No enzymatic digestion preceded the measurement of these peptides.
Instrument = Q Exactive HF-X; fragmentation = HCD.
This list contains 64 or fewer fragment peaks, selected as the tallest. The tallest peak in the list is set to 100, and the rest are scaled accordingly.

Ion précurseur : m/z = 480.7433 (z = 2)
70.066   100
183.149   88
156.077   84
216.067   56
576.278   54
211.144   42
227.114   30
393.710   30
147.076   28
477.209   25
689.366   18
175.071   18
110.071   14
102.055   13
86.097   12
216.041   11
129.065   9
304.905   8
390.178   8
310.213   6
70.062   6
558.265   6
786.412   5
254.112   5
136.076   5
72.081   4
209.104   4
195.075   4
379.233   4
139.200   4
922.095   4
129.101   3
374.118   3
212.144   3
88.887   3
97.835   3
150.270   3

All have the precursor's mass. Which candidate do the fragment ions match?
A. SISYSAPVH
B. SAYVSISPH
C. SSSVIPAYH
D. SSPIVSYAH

D.

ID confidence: confident
Identified fragments: 156.077 y(1)+, 227.114 y(2)+, 390.178 y(3)+, 477.209 y(4)+, 576.278 y(5)+, 689.366 y(6)+, 786.412 y(7)+, 393.710 y(7)++, 175.071 b(2)+, 209.104 y(2)-H2O+, 558.265 y(5)-H2O+, 254.112 b(3)-H2O+, 147.076 a(2)+, 183.149 internal PI-CO, 211.144 internal PI, 310.213 internal PIV, 70.066 Imm-P, 72.081 Imm-V, 86.097 Imm-L/I, 110.071 Imm-H, 136.076 Imm-Y